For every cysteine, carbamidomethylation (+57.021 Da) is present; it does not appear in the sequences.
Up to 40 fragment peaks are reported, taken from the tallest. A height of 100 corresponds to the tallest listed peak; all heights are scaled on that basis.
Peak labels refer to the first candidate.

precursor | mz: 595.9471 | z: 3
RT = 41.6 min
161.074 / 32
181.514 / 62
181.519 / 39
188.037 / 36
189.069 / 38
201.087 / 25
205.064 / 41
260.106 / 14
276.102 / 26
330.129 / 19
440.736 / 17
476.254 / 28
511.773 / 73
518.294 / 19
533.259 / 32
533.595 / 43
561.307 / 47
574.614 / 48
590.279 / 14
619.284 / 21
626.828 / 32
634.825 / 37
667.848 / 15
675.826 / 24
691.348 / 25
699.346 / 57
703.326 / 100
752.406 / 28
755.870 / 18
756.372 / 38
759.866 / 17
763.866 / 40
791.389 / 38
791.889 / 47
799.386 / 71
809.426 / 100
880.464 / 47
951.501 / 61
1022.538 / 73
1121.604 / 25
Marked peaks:
518.294	y4
752.406	y6 +PH
809.426	y7 +G
880.464	y8 +A
440.736	y8 2+
951.501	y9 +A
476.254	y9 2+
1022.538	y10 +A
511.773	y10 2+
1121.604	y11 +V
561.307	y11 2+
626.828	y12 2+ +M
691.348	y13 2+ +E
755.870	y14 2+ +E
791.389	y15 2+ +A
205.064	b2 +GM[Oxidation]
276.102	b3 +A
574.614	p-CH4SO 3+
201.087	internal-AE
330.129	internal-AEE
791.889	y15 2+ isotope
Best candidate: GM[Oxidation]AEEMVAAAGPHELTR
How sure: 90%
Close rivals: GMAEEM[Oxidation]VAAAGPHELTR, probability 10%
Same sequence; the site is what is uncertain.
Formula: C73H120N22O26S2; Monoisotopic mass: 1784.8186 Da; Measured neutral mass: 1784.819 Da

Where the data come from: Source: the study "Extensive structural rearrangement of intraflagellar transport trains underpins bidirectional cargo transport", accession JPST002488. Sample organism: Chlamydomonas reinhardtii. Experimental condition: strain: CC-4422 (dhc1b-3, mt+); genotype: dhc1b-3 temperature-sensitive dynein-2 heavy chain mutant; material: cilia; treatment: 34 °C for 10 hours, in situ DSSO cross-linking; medium: Tris-acetate-phosphate (TAP); extract: DSSO cross-linked peptides, size exclusion chromatography fraction; fraction: SEC C4. The protein sample was treated with trypsin for digestion. MS used: Orbitrap Eclipse.